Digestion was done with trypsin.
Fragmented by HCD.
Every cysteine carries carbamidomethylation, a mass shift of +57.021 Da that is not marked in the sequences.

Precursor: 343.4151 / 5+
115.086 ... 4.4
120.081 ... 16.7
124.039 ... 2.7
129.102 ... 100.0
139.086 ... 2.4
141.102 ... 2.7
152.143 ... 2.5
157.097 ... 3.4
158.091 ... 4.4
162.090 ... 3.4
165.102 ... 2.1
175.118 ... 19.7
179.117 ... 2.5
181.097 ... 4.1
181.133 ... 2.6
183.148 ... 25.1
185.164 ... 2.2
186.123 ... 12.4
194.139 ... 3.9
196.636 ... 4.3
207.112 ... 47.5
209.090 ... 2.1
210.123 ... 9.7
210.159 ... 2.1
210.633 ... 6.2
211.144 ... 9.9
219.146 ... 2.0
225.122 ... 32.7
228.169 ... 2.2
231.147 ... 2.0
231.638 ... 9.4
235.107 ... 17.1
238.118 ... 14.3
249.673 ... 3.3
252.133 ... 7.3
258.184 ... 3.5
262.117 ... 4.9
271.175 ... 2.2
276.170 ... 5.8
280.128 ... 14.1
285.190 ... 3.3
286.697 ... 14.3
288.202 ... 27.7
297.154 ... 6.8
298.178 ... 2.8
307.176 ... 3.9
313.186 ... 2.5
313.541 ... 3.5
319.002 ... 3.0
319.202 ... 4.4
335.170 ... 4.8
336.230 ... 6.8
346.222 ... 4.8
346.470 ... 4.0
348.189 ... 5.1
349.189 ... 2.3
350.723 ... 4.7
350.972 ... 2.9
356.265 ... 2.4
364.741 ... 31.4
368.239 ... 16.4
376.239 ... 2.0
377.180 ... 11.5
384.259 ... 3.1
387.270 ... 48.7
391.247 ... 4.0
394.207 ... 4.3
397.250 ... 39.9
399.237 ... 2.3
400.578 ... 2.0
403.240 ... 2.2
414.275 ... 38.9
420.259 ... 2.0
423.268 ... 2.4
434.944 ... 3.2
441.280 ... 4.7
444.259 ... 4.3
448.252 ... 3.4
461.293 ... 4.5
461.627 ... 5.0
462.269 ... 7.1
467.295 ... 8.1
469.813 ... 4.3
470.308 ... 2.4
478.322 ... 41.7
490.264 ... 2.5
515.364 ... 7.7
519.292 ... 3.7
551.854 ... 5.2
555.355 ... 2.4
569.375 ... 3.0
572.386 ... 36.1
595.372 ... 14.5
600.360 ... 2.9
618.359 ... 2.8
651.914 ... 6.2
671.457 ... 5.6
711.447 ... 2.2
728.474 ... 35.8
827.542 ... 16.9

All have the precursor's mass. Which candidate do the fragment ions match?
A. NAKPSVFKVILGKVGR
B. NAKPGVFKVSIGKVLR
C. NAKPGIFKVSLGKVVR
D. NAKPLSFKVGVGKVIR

NAKPLSFKVGVGKVIR, labeled D.

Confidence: almost certain, 99%
Peak assignments: 175.118: y1, 288.202: y2, 387.270: y3, 194.139: y3++, 515.364: y4, 258.184: y4++, 572.386: y5, 286.697: y5++, 671.457: y6, 336.230: y6++, 728.474: y7, 364.741: y7++, 827.542: y8, 414.275: y8++, 478.322: y9++, 551.854: y10++, 368.239: y10+++, 595.372: y11++, 397.250: y11+++, 651.914: y12++, 434.944: y12+++, 467.295: y13+++, 271.175: y2-NH3, 249.673: y4-NH3++, 555.355: y5-NH3, 711.447: y7-NH3, 469.813: y9-NH3++, 297.154: b3-NH3, 394.207: b4-NH3, 158.091: a2, 129.102: internal VG-CO, 157.097: internal VG, 183.148: internal PL-CO, 186.123: internal GK, 207.112: internal SF-CO, 211.144: internal PL, 228.169: internal KV, 235.107: internal SF, 276.170: internal FK, 285.190: internal KVG, 313.186: internal VGVG, 348.189: internal LSF, 384.259: internal KVGV, 462.269: internal SFKV, 120.081: imm(F)